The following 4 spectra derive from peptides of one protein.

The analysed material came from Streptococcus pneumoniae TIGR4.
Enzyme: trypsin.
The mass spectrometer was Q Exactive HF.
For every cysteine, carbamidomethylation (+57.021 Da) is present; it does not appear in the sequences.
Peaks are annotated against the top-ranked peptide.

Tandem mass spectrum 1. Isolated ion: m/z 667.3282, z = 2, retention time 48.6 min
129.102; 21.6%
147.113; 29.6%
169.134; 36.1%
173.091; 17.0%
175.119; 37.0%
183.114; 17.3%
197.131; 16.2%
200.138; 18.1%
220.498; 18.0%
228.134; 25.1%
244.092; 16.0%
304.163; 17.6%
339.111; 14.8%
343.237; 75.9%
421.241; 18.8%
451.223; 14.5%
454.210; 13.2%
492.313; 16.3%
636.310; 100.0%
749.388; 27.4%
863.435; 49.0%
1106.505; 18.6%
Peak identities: {"y1": 175.119, "y2": 304.163, "y3": 451.223, "y5": 636.310, "y6": 749.388, "y7": 863.435, "y9": 1106.505, "b2": 228.134, "a2": 200.138, "internal NE": 244.092}
Leading candidate: INNENIGQFER
Match probability: 99%
Not ruled out: none in contention

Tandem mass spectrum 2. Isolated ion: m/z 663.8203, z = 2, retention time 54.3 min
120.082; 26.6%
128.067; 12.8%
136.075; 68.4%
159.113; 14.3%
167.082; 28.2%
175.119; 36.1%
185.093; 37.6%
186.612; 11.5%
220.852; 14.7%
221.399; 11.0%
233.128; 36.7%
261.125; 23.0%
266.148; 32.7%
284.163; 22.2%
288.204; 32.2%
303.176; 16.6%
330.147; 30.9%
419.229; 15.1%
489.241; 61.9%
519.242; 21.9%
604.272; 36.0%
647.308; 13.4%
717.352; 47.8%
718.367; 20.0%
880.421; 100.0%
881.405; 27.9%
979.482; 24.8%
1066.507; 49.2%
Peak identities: {"y1": 175.119, "y3": 303.176, "y5": 489.241, "y6": 604.272, "y7": 717.352, "y8": 880.421, "y9": 979.482, "y10": 1066.507, "b2": 261.125, "b3-H2O": 330.147, "a2": 233.128, "internal PS-H2O": 167.082, "internal PS": 185.093, "Imm-Y": 136.075}
Leading candidate: YPSVYLDGEGAR
Match probability: 99%
Not ruled out: none in contention

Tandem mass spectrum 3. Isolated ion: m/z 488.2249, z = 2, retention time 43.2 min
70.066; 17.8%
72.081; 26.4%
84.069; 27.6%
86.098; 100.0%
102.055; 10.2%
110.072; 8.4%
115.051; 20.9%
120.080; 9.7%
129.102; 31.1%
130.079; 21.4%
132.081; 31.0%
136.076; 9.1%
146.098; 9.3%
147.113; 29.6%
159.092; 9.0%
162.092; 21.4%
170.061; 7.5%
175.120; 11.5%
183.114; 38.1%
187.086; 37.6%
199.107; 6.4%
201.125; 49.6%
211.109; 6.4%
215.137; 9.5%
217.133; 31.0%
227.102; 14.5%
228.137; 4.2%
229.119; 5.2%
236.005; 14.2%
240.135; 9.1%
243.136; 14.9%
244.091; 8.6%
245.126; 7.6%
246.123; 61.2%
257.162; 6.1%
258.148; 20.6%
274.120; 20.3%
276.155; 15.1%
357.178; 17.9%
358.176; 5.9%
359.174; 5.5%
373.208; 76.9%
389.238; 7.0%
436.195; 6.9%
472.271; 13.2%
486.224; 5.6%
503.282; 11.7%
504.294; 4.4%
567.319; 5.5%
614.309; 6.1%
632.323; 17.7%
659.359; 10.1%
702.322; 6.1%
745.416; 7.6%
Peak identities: {"y1": 147.113, "y2": 276.155, "y3": 373.208, "y4": 472.271, "y6": 702.322, "b2": 274.120, "y1-H2O": 129.102, "y2-H2O": 258.148, "y7-NH3(2+)": 436.195, "a2": 246.123, "Imm-P": 70.066, "Imm-V": 72.081, "Imm-E": 102.055, "Imm-W": 159.092}
Leading candidate: SWDDVPEK
Match probability: 98%
Not ruled out: none in contention

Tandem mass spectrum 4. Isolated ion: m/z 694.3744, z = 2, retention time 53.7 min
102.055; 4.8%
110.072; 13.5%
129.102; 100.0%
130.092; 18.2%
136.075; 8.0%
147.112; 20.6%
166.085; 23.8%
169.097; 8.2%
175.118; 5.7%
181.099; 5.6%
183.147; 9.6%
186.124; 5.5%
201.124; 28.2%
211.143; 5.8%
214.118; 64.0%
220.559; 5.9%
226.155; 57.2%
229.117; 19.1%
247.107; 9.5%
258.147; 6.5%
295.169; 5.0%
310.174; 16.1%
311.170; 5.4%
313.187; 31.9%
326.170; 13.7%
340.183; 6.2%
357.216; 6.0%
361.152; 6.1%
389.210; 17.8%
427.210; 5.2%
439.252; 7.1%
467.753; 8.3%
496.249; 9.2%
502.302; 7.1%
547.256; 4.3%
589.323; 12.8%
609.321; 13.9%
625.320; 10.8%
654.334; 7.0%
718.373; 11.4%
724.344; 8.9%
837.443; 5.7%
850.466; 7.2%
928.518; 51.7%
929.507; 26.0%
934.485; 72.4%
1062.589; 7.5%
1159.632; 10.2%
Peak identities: {"y1": 147.112, "y2": 310.174, "y5": 609.321, "y6": 724.344, "y7": 837.443, "y8": 934.485, "y8(2+)": 467.753, "y9": 1062.589, "y10": 1159.632, "b2": 229.117, "b3": 326.170, "y1-H2O": 129.102, "a2": 201.124, "internal PIDL": 439.252, "internal PIDLGE": 625.320, "Imm-E": 102.055, "Imm-Y": 136.075}
Leading candidate: VEPKPIDLGEYK
Match probability: 99%
Not ruled out: none in contention

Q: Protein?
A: FeS assembly protein SufB (SP_0871, A0A0H2UPP2).

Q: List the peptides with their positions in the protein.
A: VEPKPIDLGEYK (6-17), SWDDVPEK (96-103), INNENIGQFER (209-219), YPSVYLDGEGAR (304-315).

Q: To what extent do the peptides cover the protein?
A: 43 of 470 residues, which is 9%.